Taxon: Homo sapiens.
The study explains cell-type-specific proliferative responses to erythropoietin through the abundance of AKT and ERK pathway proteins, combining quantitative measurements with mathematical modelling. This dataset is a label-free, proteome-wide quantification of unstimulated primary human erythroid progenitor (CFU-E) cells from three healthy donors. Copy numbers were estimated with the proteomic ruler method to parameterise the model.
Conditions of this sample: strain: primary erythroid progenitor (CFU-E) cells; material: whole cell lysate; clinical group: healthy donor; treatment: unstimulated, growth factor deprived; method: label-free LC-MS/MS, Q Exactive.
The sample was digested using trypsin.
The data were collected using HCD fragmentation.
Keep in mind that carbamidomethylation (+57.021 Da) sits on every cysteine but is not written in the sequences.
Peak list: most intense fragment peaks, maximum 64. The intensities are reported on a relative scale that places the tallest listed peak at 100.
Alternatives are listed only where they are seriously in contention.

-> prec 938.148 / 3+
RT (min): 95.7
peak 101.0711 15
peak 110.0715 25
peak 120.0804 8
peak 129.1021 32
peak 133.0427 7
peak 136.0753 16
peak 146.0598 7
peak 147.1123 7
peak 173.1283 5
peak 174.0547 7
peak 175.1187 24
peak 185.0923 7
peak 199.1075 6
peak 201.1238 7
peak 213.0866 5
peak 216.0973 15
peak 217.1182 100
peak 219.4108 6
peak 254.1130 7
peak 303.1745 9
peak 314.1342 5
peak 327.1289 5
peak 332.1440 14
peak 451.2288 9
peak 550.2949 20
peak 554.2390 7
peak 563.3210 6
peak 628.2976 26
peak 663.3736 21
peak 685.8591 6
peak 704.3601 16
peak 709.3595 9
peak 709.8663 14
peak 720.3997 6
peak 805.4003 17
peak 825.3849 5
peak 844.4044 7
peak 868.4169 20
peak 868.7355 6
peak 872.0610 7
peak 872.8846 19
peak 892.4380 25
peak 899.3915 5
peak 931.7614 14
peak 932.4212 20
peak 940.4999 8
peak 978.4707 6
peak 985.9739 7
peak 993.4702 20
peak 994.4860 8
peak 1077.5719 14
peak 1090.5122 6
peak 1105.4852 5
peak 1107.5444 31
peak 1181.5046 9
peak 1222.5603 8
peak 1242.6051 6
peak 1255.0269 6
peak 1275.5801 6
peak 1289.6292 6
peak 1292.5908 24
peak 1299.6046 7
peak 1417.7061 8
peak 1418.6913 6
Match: VVDHVLGPLNSSTSLGQNTSTSSNLQR isolated at M+1, 90%
From protein: Histone-lysine N-methyltransferase 2A (KMT2A, Q03164); Precursor neutral mass: 2811.422 Da (M+1 peak)
Matched peaks: 101.07 imm Q, 110.07 imm H, 175.12 y1, 303.17 y2, 451.23 b4, 550.29 b5, 663.37 b6, 704.36 y6, 720.40 b7, 805.40 y7, 892.44 y8, 932.42 y18-H2O^2, 993.47 y9, 1090.51 y10-NH3, 1107.54 y10, 1275.58 y12-NH3, 1292.59 y12